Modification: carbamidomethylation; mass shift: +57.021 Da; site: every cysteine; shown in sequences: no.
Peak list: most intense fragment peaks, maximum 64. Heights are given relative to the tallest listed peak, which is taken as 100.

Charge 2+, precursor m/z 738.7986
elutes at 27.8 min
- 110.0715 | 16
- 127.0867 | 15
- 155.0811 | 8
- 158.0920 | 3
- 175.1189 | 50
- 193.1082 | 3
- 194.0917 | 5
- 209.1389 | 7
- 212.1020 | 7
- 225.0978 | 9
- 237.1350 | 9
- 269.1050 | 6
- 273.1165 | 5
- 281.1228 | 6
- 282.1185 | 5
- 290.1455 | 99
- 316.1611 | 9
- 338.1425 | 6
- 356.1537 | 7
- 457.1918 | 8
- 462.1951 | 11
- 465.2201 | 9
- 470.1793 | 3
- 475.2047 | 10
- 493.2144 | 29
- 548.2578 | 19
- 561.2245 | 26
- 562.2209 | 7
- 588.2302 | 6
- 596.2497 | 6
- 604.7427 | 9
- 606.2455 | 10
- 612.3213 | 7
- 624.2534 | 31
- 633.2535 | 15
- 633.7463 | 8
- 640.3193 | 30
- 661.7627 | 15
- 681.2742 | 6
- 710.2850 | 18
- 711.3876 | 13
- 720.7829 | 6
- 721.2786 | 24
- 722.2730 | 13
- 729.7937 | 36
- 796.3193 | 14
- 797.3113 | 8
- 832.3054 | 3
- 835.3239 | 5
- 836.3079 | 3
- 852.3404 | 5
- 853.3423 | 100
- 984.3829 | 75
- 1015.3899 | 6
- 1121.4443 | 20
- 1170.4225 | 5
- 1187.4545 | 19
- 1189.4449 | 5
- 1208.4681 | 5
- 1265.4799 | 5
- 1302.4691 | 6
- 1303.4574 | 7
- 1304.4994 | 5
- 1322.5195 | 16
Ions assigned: 175.1189 (y1+ +R); 290.1455 (y2+ +D); 462.1951 (y4+ +GD); 796.3193 (y7+ +GNY); 853.3423 (y8+ +G); 984.3829 (y9+ +M); 1121.4443 (y10+ +H); 561.2245 (y10++); 1208.4681 (y11+ +S); 604.7427 (y11++); 1265.4799 (y12+ +G); 633.2535 (y12++); 1322.5195 (y13+ +G); 661.7627 (y13++); 710.2850 (y14++ +P); 155.0811 (b2+ +GP); 212.1020 (b3+ +G); 356.1537 (b5+ +GS); 493.2144 (b6+ +H); 624.2534 (b7+ +M); 681.2742 (b8+ +G); 852.3404 (b10+ +GN); 1015.3899 (b11+ +Y); 1187.4545 (b13+ +GD); 1302.4691 (b14+ +D); 158.0920 (y1-NH3+); 273.1165 (y2-NH3+); 721.2786 (y6-H2O+); 722.2730 (y6-NH3+); 836.3079 (y8-NH3+); 1304.4994 (y13-H2O+); 194.0917 (b3-H2O+); 338.1425 (b5-H2O+); 475.2047 (b6-H2O+); 606.2455 (b7-H2O+); 835.3239 (b10-NH3+); 1170.4225 (b13-NH3+); 127.0867 (a2+); 465.2201 (a6+); 729.7937 (precursor-H2O++); 225.0978 (int SH); 269.1050 (int HM); 282.1185 (int GSH); 110.0715 (imm. H)
Hits:
- GPGGSHMGGNYGDDR, probability 99%
Modified residues: none
Molecular formula: C58H85N21O23S
Theoretical neutral mass: 1475.5848 Da
Precursor error: -1.4 ppm
Intensity explained: 82%
Bonds covered: 12 of 14
Source protein: RNA-binding protein FUS (FUS, P35637)
Species: Homo sapiens
Residues the ladder does not order: G9-N10, G12-D13

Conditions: This one is from Homo sapiens. These are HCD spectra.